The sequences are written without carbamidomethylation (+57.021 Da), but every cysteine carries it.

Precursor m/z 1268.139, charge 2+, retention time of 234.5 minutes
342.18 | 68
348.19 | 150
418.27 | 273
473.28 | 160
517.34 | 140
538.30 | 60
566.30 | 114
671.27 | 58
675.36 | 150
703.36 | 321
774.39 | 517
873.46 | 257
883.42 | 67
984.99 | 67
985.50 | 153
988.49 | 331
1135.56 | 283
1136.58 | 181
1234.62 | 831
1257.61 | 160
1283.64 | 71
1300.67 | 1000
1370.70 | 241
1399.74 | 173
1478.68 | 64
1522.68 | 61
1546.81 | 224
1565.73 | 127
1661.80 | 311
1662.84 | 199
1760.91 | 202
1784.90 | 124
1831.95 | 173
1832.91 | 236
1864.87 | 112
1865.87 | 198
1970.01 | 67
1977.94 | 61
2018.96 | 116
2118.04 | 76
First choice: AYLFAHAVDFVPSEENNLVGTLK selected as M+1
Estimated probability: 90%
Residues the ladder does not order: A1-L3, F4-A5, P12-L18, G20-K23
Marked peaks: 342.18 [internal NNL], 348.19 [b3+], 418.27 [y4+], 517.34 [y5+], 538.30 [a5+], 566.30 [b5+], 671.27 [internal PSEENN], 675.36 [a6+], 703.36 [b6+], 774.39 [b7+], 873.46 [b8+], 984.99 [y18++], 985.50 [y18++ iso1], 988.49 [b9+], 1135.56 [b10+], 1234.62 [b11+], 1283.64 [y12-NH3+], 1300.67 [y12+], 1399.74 [y13+], 1546.81 [y14+], 1760.91 [y16+], 1831.95 [y17+]

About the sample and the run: Sample organism: Homo sapiens. Experimental condition: material: cell lysate tryptic digest; method: 1D RP UHPLC-MS/MS, 360 min gradient. Cleavage enzyme: trypsin. Ion dissociation was performed by HCD.